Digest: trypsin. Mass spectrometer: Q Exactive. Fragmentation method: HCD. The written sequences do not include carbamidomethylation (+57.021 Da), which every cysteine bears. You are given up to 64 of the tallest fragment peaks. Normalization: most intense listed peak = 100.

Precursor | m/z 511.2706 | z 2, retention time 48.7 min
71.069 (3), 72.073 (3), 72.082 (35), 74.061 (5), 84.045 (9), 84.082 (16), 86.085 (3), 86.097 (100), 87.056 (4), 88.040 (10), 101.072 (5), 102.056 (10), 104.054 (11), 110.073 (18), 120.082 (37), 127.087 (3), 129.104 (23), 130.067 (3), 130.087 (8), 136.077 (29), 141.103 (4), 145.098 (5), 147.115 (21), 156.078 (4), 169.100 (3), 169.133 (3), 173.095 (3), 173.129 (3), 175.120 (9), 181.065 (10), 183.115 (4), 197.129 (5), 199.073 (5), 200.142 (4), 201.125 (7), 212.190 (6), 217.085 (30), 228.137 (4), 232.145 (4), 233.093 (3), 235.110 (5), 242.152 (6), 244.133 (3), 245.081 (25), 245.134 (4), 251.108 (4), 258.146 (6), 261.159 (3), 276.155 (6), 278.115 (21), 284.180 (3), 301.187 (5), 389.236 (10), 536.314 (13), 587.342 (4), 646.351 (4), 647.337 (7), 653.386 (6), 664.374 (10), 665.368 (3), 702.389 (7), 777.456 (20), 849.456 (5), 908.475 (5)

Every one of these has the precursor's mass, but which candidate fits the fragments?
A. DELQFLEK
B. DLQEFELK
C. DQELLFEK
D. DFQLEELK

A

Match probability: 99%
Ion assignments: y1 at 147.115, y2 at 276.155, y3 at 389.236, y4 at 536.314, y5 at 664.374, y6 at 777.456, b2 at 245.081, y1-18 at 129.104, y1-17 at 130.087, y2-18 at 258.146, y5-18 at 646.351, y5-17 at 647.337, a1 at 88.040, a2 at 217.085, internal LQ at 242.152, imm(E-18) at 84.045, imm(K-17) at 84.082, imm(L/I) at 86.097, imm(Q) at 101.072, imm(E) at 102.056, imm(F) at 120.082